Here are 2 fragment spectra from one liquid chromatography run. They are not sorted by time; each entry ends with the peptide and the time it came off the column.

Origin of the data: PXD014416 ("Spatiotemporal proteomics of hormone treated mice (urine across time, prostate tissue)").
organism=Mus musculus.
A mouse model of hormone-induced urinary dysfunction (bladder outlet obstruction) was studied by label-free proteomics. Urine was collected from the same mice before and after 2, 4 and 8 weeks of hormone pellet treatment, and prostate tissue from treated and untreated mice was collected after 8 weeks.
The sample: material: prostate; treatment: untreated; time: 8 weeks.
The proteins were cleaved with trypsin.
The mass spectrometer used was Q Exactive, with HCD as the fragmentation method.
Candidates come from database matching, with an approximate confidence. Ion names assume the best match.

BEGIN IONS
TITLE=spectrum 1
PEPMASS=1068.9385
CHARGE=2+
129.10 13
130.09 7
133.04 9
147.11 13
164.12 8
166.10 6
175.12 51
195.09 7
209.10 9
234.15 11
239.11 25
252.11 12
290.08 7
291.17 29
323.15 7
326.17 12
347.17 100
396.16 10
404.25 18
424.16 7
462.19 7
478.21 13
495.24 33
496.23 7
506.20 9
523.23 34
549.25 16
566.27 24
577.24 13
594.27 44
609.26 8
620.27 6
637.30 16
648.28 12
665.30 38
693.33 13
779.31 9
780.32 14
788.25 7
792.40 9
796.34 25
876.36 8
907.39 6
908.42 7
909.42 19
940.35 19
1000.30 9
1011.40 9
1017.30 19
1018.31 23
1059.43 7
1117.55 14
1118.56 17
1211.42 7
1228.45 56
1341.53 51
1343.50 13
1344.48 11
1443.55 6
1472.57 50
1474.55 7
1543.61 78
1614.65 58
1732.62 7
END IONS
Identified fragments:
m/z 175.12: y1
m/z 347.17: y3
m/z 462.19: y4
m/z 609.26: y5
m/z 780.32: y7
m/z 940.35: y8
m/z 1011.40: y9
m/z 1228.45: y11
m/z 1341.53: y12
m/z 1472.57: y13
m/z 1543.61: y14
m/z 1614.65: y15
m/z 876.36: y16(2+)
m/z 523.23: b5
m/z 594.27: b6
m/z 665.30: b7
m/z 796.34: b8
m/z 909.42: b9
m/z 1211.42: y11-NH3
m/z 506.20: b5-NH3
m/z 577.24: b6-NH3
m/z 648.28: b7-NH3
m/z 779.31: b8-NH3
m/z 129.10: a2
m/z 566.27: a6
m/z 637.30: a7
m/z 209.10: int(HA)
m/z 252.11: int(NH)
m/z 323.15: int(NHA)
m/z 424.16: int(GDNH)
m/z 133.04: imm(C(cam))
Call: VGDNHAAMLC[Carbamidomethyl]GAC[Carbamidomethyl]GNFDGDR, probability 0.99
RT (min): 44.9

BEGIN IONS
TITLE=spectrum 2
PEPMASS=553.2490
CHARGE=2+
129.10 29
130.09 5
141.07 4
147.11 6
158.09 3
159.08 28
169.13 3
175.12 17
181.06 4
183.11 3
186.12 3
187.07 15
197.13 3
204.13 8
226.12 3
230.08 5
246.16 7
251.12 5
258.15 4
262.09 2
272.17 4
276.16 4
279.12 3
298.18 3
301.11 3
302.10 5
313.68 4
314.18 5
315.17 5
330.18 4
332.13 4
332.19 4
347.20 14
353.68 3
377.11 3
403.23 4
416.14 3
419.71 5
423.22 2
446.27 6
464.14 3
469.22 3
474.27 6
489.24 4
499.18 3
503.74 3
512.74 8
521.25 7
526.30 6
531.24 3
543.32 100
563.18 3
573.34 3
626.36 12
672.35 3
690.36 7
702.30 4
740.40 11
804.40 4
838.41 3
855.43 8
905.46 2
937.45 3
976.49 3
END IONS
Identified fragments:
m/z 175.12: y1
m/z 246.16: y2
m/z 347.20: y3
m/z 446.27: y4
m/z 543.32: y5
m/z 272.17: y5(2+)
m/z 690.36: y6
m/z 804.40: y7
m/z 187.07: b2
m/z 302.10: b3
m/z 416.14: b4
m/z 563.18: b5
m/z 158.09: y1-NH3
m/z 330.18: y3-NH3
m/z 526.30: y5-NH3
m/z 626.36: y6-CH4SO
m/z 672.35: y6-H2O
m/z 740.40: y7-CH4SO
m/z 855.43: y8-CH4SO
m/z 499.18: b5-CH4SO
m/z 159.08: a2
m/z 521.25: parent-CH4SO(2+)
m/z 169.13: int(PV-CO)
m/z 197.13: int(PV)
m/z 230.08: int(N[Deamidated]N)
m/z 262.09: int(NM[Oxidation])
m/z 298.18: int(PVT)
m/z 301.11: int(AN[Deamidated]N)
m/z 377.11: int(N[Deamidated]NM[Oxidation])
Call: DAN[Deamidated]NM[Oxidation]PVTAR, probability 0.95
RT (min): 13.7